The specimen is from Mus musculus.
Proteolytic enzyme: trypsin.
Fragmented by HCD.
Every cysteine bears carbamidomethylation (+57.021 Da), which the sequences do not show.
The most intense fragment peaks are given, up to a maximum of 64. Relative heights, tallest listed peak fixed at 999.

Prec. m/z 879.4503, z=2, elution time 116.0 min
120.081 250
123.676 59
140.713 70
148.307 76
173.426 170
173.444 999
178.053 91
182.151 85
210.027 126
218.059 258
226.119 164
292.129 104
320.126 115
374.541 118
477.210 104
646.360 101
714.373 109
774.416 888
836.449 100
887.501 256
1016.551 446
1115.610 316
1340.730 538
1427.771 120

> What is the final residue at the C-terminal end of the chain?
Residue: arginine (R).

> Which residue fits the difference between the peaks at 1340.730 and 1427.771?
Spacing 87.041 -> serine (S), residue mass 87.032.

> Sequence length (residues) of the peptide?
15 residues long.

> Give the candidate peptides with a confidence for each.
GCISPQVELPPYLER
Assignment confidence: 99%

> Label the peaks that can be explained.
b2+ = 218.059 | int(PQ) = 226.119 | y12++ = 714.373 | y6+ = 774.416 | y7+ = 887.501 | y8+ = 1016.551 | y9+ = 1115.610 | y11+ = 1340.730 | y12+ = 1427.771

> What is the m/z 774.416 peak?
Ion y6+ is the peak at m/z 774.416: the last 6 residues (PPYLER), charge 1+.